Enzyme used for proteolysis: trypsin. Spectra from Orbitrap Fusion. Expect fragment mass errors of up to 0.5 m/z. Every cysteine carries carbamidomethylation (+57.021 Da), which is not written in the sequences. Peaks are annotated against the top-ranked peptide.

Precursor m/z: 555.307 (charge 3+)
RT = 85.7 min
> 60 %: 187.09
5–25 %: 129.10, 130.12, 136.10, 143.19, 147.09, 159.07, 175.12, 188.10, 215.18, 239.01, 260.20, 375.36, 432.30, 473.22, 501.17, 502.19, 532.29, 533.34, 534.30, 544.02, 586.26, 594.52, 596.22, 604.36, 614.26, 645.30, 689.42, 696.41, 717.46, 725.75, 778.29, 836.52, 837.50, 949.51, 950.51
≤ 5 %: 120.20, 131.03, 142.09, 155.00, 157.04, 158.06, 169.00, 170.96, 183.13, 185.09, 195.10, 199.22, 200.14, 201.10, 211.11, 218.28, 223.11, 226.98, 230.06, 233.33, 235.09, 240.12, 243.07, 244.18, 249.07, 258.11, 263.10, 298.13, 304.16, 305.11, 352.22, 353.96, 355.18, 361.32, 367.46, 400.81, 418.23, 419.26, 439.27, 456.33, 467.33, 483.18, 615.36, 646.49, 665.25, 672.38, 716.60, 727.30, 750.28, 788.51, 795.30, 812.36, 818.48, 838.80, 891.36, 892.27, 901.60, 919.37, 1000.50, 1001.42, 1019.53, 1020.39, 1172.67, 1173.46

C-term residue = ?
Lysine [K].

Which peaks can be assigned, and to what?
  147.09 y1
  260.20 y2
  361.32 y3
  432.30 y4
  689.42 y7
  836.52 y8
  949.51 y9
  544.02 y10^2
  594.52 y11^2
  725.75 y13^2
  215.18 b2
  129.10 y1-18
  130.12 y1-17
  187.09 a2
  837.50 y8 iso1
  950.51 y9 iso1

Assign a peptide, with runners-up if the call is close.
TLFDTHIFGTVATIK (99%)

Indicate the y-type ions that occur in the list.
y1, y2, y3, y4, y7, y8, y9, y10, y11 and y13.

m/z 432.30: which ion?
m/z 432.30 is identified as y4, representing the last 4 residues (ATIK), charge 1+.

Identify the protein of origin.
Short chain dehydrogenase (MSMEG_2026, A0QU00), residues 101 to 115.